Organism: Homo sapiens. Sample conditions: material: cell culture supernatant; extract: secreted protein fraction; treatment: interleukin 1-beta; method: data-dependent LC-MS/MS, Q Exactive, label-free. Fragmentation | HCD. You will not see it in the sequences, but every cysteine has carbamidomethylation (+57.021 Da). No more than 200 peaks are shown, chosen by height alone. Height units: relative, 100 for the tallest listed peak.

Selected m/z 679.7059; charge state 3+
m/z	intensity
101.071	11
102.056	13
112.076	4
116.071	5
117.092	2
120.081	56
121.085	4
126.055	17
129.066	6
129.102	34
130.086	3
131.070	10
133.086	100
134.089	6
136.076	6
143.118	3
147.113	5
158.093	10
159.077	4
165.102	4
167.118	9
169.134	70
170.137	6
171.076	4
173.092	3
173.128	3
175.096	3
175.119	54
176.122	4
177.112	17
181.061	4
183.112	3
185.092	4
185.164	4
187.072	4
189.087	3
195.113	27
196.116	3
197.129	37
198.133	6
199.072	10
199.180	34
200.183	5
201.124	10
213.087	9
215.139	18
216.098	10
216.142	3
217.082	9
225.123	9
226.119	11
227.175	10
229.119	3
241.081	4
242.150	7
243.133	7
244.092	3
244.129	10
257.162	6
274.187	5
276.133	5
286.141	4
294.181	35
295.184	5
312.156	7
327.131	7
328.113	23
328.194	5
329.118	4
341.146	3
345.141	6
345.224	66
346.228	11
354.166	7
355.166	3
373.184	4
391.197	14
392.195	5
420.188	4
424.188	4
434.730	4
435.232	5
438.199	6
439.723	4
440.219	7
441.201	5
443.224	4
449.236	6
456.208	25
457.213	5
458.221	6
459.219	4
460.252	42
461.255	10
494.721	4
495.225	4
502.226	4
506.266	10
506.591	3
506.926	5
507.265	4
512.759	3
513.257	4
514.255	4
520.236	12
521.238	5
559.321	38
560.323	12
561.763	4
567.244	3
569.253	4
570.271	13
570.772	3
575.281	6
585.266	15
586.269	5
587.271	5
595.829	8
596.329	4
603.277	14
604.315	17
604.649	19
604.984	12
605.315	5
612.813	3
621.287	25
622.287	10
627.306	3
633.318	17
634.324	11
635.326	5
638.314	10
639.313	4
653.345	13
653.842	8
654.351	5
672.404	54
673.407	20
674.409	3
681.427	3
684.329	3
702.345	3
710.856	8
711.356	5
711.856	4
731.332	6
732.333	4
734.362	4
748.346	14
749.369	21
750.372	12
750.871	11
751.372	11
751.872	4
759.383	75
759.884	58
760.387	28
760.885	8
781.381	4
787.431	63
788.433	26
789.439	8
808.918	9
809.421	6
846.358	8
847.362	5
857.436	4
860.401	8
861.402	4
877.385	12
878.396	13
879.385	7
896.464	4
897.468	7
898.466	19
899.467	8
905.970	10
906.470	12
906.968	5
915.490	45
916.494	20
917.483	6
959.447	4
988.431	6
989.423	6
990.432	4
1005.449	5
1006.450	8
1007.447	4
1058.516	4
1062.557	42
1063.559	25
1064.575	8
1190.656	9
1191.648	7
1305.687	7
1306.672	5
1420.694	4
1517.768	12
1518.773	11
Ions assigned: 175.12: y1, 274.19: y2, 345.22: y3, 460.25: y4, 559.32: y5, 672.40: y6, 787.43: y7, 915.49: y8, 1062.56: y9, 1190.66: y10, 595.83: y10^2, 1305.69: y11, 653.35: y11^2, 1420.69: y12, 710.86: y12^2, 1517.77: y13, 759.38: y13^2, 808.92: y14^2, 857.44: y15^2, 905.97: y16^2, 604.32: y16^3, 227.18: b2, 158.09: y1-NH3, 257.16: y2-NH3, 328.19: y3-NH3, 443.22: y4-NH3, 898.47: y8-NH3, 702.35: y12-NH3^2, 199.18: a2, 159.08: internal DA-CO, 167.12: internal PP-CO, 169.13: internal PV-CO, 185.09: internal PD-CO, 187.07: internal DA, 195.11: internal PP, 197.13: internal PV, 201.12: internal DL-CO, 213.09: internal PD, 216.10: internal QD-CO, 229.12: internal DL, 244.09: internal QD, 244.13: internal DK, 276.13: internal FQ, 286.14: internal VDA, 294.18: internal PPV, 312.16: internal VPD, 328.11: internal PDD, 391.20: internal DKF, 456.21: internal PDDK, 603.28: internal PDDKF, 621.29: internal PPVPDD, 731.33: internal PDDKFQ, 101.07: immonium Q, 120.08: immonium F, 121.09: immonium F M+1, 170.14: internal PV-CO M+1, 176.12: y1 M+1, 196.12: internal PP M+1, 198.13: internal PV M+1, 200.18: a2 M+1, 295.18: internal PPV M+1, 329.12: internal PDD M+1, 346.23: y3 M+1, 457.21: internal PDDK M+1, 461.26: y4 M+1, 560.32: y5 M+1, 596.33: y10^2 M+1, 604.65: y16^3 M+1, 604.98: y16^3 M+2, 605.32: y16^3 M+3, 622.29: internal PPVPDD M+1, 653.84: y11^2 M+1, 673.41: y6 M+1, 674.41: y6 M+2, 711.36: y12^2 M+1, 711.86: y12^2 M+2, 732.33: internal PDDKFQ M+1, 759.88: y13^2 M+1, 760.39: y13^2 M+2, 760.89: y13^2 M+3, 788.43: y7 M+1, 789.44: y7 M+2, 809.42: y14^2 M+1, 899.47: y8-NH3 M+1, 906.47: y16^2 M+1, 906.97: y16^2 M+2, 916.49: y8 M+1, 1063.56: y9 M+1, 1518.77: y13 M+1
ID: LIPPVPDDKFQDLVDAVR
Conf.: secure
Alternative assignments: -
Mods: none
Chemical formula: C93H149N23O28
Theoretical neutral mass: 2036.0942 Da
Share of listed intensity explained: 64%
Backbone bonds with an ion: 16 of 17
Taxon: Homo sapiens
Measured neutral mass: 2036.096 Da